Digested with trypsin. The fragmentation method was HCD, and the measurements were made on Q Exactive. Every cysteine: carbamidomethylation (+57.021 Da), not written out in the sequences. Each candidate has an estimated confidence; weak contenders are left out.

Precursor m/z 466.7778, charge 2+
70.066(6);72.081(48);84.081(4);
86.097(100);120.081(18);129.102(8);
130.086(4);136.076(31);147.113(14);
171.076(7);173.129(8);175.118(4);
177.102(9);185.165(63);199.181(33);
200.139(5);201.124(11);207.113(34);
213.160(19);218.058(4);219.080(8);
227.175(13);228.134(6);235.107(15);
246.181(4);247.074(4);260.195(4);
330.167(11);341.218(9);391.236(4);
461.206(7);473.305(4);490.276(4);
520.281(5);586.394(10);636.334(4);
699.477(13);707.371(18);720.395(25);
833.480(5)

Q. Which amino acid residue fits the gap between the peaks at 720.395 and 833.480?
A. The observed gap, 113.085, agrees with the residue mass of leucine or isoleucine (L/I), 113.084.

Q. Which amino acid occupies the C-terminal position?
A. Lysine, i.e. K.

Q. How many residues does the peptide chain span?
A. 8 residues.

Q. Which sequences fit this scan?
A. VLSIEMIK
Conf.: confident, 99%

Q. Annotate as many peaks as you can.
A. 147.11 = y1 | 260.20 = y2 | 391.24 = y3 | 520.28 = y4 | 720.40 = y6 | 833.48 = y7 | 213.16 = b2 | 129.10 = y1-H2O | 130.09 = y1-NH3 | 185.17 = a2 | 173.13 = LS-CO internal | 201.12 = LS internal | 330.17 = SIE internal | 461.21 = SIEM internal | 72.08 = immonium V | 84.08 = immonium K-NH3 | 86.10 = immonium L/I